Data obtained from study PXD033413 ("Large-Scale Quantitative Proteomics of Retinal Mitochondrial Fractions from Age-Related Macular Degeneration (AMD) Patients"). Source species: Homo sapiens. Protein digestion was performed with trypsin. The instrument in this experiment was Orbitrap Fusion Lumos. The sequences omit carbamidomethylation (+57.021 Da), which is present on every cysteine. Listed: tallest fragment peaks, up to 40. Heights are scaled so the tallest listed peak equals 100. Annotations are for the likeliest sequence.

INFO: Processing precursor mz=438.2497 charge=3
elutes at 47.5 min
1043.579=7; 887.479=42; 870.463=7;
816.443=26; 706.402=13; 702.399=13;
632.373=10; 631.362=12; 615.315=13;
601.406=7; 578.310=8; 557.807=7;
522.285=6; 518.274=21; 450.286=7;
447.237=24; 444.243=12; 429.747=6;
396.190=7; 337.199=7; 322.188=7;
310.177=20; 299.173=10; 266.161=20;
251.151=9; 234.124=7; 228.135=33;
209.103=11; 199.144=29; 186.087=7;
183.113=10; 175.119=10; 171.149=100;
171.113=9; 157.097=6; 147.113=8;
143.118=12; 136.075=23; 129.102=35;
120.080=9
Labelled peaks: 129.10 internal GV-CO, 136.08 imm(Y), 143.12 internal VA-CO, 157.10 internal GV, 171.11 internal VA, 171.15 a2, 186.09 internal AN, 199.14 b2, 209.10 internal AH, 228.14 internal VAG, 266.16 internal HK, 299.17 internal NAL, 310.18 y2, 322.19 internal LAH, 337.20 internal AHK, 444.24 y8²⁺, 447.24 y3, 450.29 internal LAHK, 518.27 y4, 522.29 y10²⁺, 557.81 y11²⁺, 631.36 y5, 702.40 y6, 816.44 y7, 870.46 y8-NH3, 887.48 y8, 1043.58 y10
ID: VVAGVANALAHKY (almost certain)
Modified residues: none
Chemical formula: C60H97N17O16
Calculated mass: 1311.7299 Da
Mass error: -2.0 ppm
Share of listed intensity explained: 81%
Bond coverage: 9 of 12
Residues whose order the peaks leave open: G4-V5, K12-Y13